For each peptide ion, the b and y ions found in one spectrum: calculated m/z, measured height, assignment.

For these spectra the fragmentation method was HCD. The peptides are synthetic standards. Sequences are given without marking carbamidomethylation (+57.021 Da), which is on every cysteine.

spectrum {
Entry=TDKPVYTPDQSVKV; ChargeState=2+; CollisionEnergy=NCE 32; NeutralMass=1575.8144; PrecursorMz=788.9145
217.082[50] (b2)
246.181[320] (y2)
345.177[120] (b3)
345.250[40] (y3)
432.282[40] (y4)
442.230[50] (b4)
541.298[100] (b5)
560.340[120] (y5)
616.830[100] (y11++)
675.367[30] (y6)
680.877[170] (y12++)
704.361[80] (b6)
772.420[450] (y7)
805.409[100] (b7)
873.468[220] (y8)
1017.489[40] (b9)
1036.531[320] (y9)
1135.599[140] (y10)
1145.547[20] (b10)
1232.652[1000] (y11)
1331.648[50] (b12)
}

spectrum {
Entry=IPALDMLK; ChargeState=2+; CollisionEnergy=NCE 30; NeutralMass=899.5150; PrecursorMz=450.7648
147.113[60] (y1)
211.144[30] (b2)
260.197[30] (y2)
282.181[30] (b3)
391.237[60] (y3)
394.223[1000] (y7++)
506.264[50] (y4)
510.292[10] (b5)
619.348[160] (y5)
641.333[50] (b6)
690.385[310] (y6)
787.438[370] (y7)
}

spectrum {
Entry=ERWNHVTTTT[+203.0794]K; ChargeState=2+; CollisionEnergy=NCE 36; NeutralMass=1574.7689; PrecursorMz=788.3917
147.113[500] (y1)
286.151[190] (b2)
362.170[250] (b5++)
411.704[260] (b6++)
462.228[270] (b7++)
563.275[180] (b9++)
723.332[790] (b5)
822.401[1000] (b6)
923.448[530] (b7)
}

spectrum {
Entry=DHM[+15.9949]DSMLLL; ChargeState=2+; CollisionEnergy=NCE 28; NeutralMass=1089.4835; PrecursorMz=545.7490
132.102[200] (y1)
245.186[290] (y2)
253.093[20] (b2)
400.129[30] (b3)
423.660[60] (b7++)
515.155[30] (b4)
602.188[80] (b5)
733.228[550] (b6)
846.312[1000] (b7)
959.396[170] (b8)
}

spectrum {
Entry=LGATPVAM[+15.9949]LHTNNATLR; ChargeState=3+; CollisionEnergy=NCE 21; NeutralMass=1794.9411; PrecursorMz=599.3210
171.113[70] (b2)
242.150[70] (b3)
343.198[160] (b4)
629.322[40] (y11++)
678.856[20] (y12++)
727.383[1000] (y13++)
777.906[110] (y14++)
813.425[80] (y15++)
841.936[160] (y16++)
}

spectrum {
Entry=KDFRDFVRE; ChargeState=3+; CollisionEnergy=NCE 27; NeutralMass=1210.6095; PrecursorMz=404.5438
148.060[10] (y1)
304.162[20] (y2)
403.230[30] (y3)
411.217[30] (y6++)
484.751[570] (y7++)
542.265[1000] (y8++)
550.298[40] (y4)
665.325[20] (y5)
}

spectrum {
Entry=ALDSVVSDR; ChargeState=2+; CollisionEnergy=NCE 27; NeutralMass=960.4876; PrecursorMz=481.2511
175.119[50] (y1)
185.128[330] (b2)
290.146[20] (y2)
300.155[120] (b3)
377.178[160] (y3)
387.187[60] (b4)
445.733[20] (y8++)
476.246[590] (y4)
486.256[40] (b5)
575.315[160] (y5)
662.347[320] (y6)
777.374[1000] (y7)
890.458[10] (y8)
}

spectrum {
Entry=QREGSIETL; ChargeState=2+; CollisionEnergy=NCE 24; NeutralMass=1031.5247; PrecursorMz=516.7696
132.102[200] (y1)
233.150[850] (y2)
285.167[40] (b2)
336.177[30] (b6++)
362.192[80] (y3)
400.698[240] (b7++)
414.210[20] (b3)
451.222[540] (b8++)
471.231[10] (b4)
475.276[10] (y4)
558.263[70] (b5)
671.347[350] (b6)
748.372[10] (y7)
800.390[1000] (b7)
901.437[230] (b8)
}

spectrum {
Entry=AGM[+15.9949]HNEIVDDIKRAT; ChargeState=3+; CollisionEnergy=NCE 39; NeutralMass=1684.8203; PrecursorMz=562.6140
120.066[50] (y1)
129.066[70] (b2)
207.084[30] (b4++)
238.153[40] (y4++)
264.105[20] (b5++)
276.101[50] (b3)
294.695[400] (y5++)
328.626[130] (b6++)
347.204[300] (y3)
352.208[140] (y6++)
385.169[140] (b7++)
409.722[100] (y7++)
413.160[110] (b4)
459.256[90] (y8++)
475.299[1000] (y4)
515.798[40] (y9++)
527.203[200] (b5)
580.320[20] (y10++)
588.383[650] (y5)
637.341[40] (y11++)
656.246[730] (b6)
703.410[550] (y6)
705.870[40] (y12++)
769.330[240] (b7)
818.437[900] (y7)
868.398[10] (b8)
917.505[390] (y8)
1030.589[60] (y9)
1098.452[20] (b10)
1159.632[40] (y10)
1273.675[40] (y11)
}

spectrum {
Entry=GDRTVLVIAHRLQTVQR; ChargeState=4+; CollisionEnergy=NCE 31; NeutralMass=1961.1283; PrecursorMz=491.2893
175.119[47] (y1)
321.682[47] (b6++)
346.537[71] (y8+++)
370.216[82] (y9+++)
371.216[35] (b7++)
402.246[12] (y3)
407.911[129] (y10+++)
430.204[35] (b4)
440.933[35] (y11+++)
450.772[47] (y7++)
503.294[24] (y4)
519.302[435] (y8++)
529.273[224] (b5)
554.820[1000] (y9++)
611.362[917] (y10++)
631.352[12] (y5)
642.357[400] (b6)
660.897[282] (y11++)
717.439[47] (y12++)
741.425[282] (b7)
744.436[24] (y6)
854.509[24] (b8)
}

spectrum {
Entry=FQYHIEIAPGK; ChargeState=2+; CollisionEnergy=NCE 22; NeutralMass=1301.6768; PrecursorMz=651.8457
147.113[60] (y1)
204.134[50] (y2)
276.134[460] (b2)
301.187[1000] (y3)
372.224[260] (y4)
432.751[70] (y8++)
439.198[130] (b3)
485.308[110] (y5)
501.756[10] (b8++)
514.282[400] (y9++)
550.282[10] (b9++)
576.257[150] (b4)
578.311[80] (y10++)
614.351[210] (y6)
689.341[180] (b5)
727.435[190] (y7)
818.383[130] (b6)
864.494[260] (y8)
931.467[220] (b7)
1002.504[770] (b8)
1027.557[450] (y9)
1099.557[20] (b9)
1156.579[30] (b10)
}

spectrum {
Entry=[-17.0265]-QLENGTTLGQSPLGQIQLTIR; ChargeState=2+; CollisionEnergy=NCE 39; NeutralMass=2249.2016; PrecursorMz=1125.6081
175.119[930] (y1)
225.123[270] (b2)
288.203[260] (y2)
354.166[140] (b3)
389.251[410] (y3)
468.209[260] (b4)
502.335[320] (y4)
525.230[1000] (b5)
630.393[430] (y5)
743.477[290] (y6)
871.536[120] (y7)
928.557[470] (y8)
1138.694[980] (y10)
1225.726[640] (y11)
1353.785[130] (y12)
1410.806[790] (y13)
1523.890[160] (y14)
1624.938[80] (y15)
}

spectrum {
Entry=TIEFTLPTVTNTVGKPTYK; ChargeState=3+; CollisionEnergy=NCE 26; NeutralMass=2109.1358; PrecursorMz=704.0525
215.139[420] (b2)
344.182[170] (b3)
491.250[50] (b4)
508.277[110] (y4)
592.298[20] (b5)
604.338[30] (y11++)
636.372[20] (y5)
654.862[20] (y12++)
693.393[80] (y6)
703.388[1000] (y13++)
705.382[10] (b6)
759.930[220] (y14++)
792.461[30] (y7)
801.940[20] (b15++)
810.454[290] (y15++)
883.988[350] (y16++)
893.509[20] (y8)
948.509[800] (y17++)
1007.552[30] (y9)
1108.600[90] (y10)
1207.668[20] (y11)
1308.716[20] (y12)
1405.769[170] (y13)
}

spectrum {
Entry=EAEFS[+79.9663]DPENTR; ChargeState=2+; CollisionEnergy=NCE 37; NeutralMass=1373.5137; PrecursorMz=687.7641
175.119[90] (y1)
201.087[80] (b2)
276.167[50] (y2)
308.656[60] (y5++)
330.130[40] (b3)
390.210[100] (y3)
519.252[30] (y4)
616.305[1000] (y5)
731.332[40] (y6)
}